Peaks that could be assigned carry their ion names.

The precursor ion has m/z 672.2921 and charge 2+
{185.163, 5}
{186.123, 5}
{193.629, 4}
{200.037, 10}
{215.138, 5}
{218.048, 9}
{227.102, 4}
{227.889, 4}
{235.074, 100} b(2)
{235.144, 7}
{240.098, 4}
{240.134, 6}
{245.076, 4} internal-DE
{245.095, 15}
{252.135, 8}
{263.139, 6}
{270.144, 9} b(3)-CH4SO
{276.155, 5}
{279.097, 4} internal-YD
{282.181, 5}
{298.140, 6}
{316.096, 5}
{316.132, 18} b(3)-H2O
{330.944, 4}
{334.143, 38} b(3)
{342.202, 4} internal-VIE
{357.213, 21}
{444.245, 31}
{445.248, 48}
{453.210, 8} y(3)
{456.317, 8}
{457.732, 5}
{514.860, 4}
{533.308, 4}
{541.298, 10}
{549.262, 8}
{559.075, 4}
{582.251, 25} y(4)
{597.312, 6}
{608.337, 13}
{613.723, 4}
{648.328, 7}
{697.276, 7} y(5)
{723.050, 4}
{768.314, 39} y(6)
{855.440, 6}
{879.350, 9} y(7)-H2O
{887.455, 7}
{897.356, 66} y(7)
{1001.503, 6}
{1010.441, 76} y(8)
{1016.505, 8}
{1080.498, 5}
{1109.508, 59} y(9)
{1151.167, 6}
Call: SM(+15.99)VIEADEYDR - confident
Mods: oxidation on M2; Error: -1.1 ppm; Explained intensity: 58%; Protein: UDP-N-acetylmuramate--L-alanine ligase (murC, Q8KGD5); Residues: 161-171; Species: Chlorobaculum tepidum

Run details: Species: Chlorobaculum tepidum TLS. Sample details: material: whole cell lysate; time: 40 hours post incubation. Digestion of the proteins employed trypsin. Ion dissociation was performed by HCD.